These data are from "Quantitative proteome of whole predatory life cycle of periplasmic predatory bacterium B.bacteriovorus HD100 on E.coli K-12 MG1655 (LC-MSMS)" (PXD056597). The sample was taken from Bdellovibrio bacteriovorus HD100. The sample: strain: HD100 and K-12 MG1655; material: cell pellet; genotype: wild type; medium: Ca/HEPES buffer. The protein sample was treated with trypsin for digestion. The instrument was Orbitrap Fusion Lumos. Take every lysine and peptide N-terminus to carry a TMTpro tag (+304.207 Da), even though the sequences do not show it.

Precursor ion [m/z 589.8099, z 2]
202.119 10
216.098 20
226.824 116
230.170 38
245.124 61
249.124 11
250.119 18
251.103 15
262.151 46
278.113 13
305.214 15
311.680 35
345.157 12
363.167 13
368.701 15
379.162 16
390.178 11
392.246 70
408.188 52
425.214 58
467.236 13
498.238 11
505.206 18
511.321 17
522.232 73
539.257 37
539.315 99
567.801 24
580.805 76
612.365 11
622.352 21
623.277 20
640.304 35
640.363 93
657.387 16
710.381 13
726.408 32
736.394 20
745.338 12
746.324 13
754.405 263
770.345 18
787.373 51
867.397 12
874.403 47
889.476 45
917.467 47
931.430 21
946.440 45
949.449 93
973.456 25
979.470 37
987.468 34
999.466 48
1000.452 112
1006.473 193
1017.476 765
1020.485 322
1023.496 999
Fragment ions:
- y2 +SR, 262.15
- y3 +Y, 425.21
- y4 +N, 539.26
- y5 +T, 640.30
- y6 +F, 787.37
- b1 +S, 392.25
- b2 +F, 539.32
- b3 +T, 640.36
- b4 +N, 754.41
- b5 +Y, 917.47
- y2-NH3, 245.12
- y3-NH3, 408.19
- y4-NH3, 522.23
- y5-NH3, 623.28
- y6-NH3, 770.35
- b3-H2O, 622.35
- b4-H2O, 736.39
- b6-NH3, 987.47
- a2, 511.32
- a3, 612.37
- a4, 726.41
- a5, 889.48
- p-H2O(2+), 580.81
- internal FTN-H2O, 345.16
- internal FTN, 363.17
- internal TNY, 379.16
- cleaved tag, 305.21
Suggested sequence: SFTNYSR (confidence 0.99)
Mods: only the fixed ones | Formula: C46[13C]7H80N12[15N]2O16 | Intensity explained: 30% | Bond coverage: 5 of 6 | Protein's organism: Bdellovibrio bacteriovorus